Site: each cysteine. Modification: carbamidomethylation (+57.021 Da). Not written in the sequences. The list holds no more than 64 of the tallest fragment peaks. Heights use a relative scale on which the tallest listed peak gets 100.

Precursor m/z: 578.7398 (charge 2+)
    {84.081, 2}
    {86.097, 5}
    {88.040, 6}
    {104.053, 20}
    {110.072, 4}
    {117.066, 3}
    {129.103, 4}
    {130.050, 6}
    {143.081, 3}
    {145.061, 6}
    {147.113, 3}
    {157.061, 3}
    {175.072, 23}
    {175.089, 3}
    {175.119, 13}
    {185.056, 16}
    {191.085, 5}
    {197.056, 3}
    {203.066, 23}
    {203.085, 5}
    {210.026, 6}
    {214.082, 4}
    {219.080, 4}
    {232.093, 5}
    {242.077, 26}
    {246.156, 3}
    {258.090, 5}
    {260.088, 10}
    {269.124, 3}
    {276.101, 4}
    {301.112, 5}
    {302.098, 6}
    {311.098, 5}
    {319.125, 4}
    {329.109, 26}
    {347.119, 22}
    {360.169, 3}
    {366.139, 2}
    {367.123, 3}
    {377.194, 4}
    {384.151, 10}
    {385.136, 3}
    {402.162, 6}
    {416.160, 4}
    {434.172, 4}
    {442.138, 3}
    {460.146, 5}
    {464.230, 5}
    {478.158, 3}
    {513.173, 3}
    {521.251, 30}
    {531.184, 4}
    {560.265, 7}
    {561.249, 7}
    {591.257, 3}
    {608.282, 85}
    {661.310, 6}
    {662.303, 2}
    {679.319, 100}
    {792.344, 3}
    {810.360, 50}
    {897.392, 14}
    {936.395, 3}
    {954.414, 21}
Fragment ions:
175.119,y1
246.156,y2
377.194,y3
464.230,y4
521.251,y5
608.282,y6
679.319,y7
810.360,y8
897.392,y9
954.414,y10
203.066,b2
260.088,b3
347.119,b4
478.158,b5
360.169,y3-NH3
591.257,y6-NH3
661.310,y7-H2O
792.344,y8-H2O
936.395,y10-H2O
185.056,b2-H2O
242.077,b3-H2O
329.109,b4-H2O
460.146,b5-H2O
531.184,b6-H2O
88.040,a1
175.072,a2
232.093,a3
319.125,a4
117.066,internal-SG-CO
145.061,internal-SG
175.089,internal-MA-CO
191.085,internal-SM-CO
203.085,internal-MA
219.080,internal-SM
258.090,internal-GSM-H2O
276.101,internal-GSM
104.053,immonium M
Rank 1: DSGSMASGSMAR, 99%
Modified residues: none | Formula: C42H73N15O19S2 | Calculated monoisotopic mass: 1155.4649 Da | Error: +0.2 ppm | Matched intensity: 83% | Backbone bonds with an ion: 10 of 11 | Neutral mass: 1155.465 Da | Peptide ends: one end was not made by the enzyme

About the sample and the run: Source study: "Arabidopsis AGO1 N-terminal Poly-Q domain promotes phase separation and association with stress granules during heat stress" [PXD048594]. Organism of origin: Arabidopsis thaliana. Experimental condition: material: seedlings, GFP immunoprecipitate. Digestion was done with trypsin. Run on Q Exactive Plus.